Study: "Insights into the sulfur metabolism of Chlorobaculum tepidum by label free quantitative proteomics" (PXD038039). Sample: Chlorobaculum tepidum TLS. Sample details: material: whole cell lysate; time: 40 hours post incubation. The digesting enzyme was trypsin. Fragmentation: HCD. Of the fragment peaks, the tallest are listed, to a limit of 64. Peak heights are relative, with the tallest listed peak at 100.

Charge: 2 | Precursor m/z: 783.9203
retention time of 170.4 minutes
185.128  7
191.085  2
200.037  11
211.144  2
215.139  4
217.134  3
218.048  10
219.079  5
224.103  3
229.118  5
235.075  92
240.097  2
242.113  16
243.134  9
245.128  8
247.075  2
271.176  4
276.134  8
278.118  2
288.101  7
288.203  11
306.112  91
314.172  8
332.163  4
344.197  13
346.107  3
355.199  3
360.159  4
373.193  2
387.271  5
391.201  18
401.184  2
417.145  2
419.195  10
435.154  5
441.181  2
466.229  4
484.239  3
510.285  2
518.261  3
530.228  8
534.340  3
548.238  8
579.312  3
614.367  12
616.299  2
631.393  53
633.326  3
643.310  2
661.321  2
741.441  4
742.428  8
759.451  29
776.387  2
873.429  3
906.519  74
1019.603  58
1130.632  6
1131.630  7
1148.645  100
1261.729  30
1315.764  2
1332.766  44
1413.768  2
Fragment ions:
288.203 → y2 +IR
387.271 → y3 +V
534.340 → y4 +F
631.393 → y5 +P
759.451 → y6 +Q
906.519 → y7 +F
1019.603 → y8 +L
1148.645 → y9 +E
1261.729 → y10 +I
1332.766 → y11 +A
235.075 → b2 +SM(+15.99)
306.112 → b3 +A
419.195 → b4 +I
548.238 → b5 +E
661.321 → b6 +L
271.176 → y2-NH3
614.367 → y5-NH3
742.428 → y6-NH3
1130.632 → y9-H2O
242.113 → b3-CH4SO
288.101 → b3-H2O
355.199 → b4-CH4SO
401.184 → b4-H2O
484.239 → b5-CH4SO
530.228 → b5-H2O
643.310 → b6-H2O
278.118 → a3
391.201 → a4
633.326 → a6
185.128 → internal AI
191.085 → internal M(+15.99)A-CO
215.139 → internal IE-CO
217.134 → internal PF-CO
219.079 → internal M(+15.99)A
243.134 → internal IE
245.128 → internal PF
276.134 → internal FQ
314.172 → internal AIE
332.163 → internal M(+15.99)AI
344.197 → internal PFV
518.261 → internal ELFQ
1131.630 → y9-H2O M+1
Top candidate: SM(+15.99)AIELFQPFVIR
Match confidence: near certain, 99%
Modifications: oxidation on M2 | Formula: C73H115N17O19S | Calculated mass: 1565.8276 Da | Mass error: -1.0 ppm | Matched intensity: 91% | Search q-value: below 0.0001 | Organism: Chlorobaculum tepidum | Observed mass: 1565.826 Da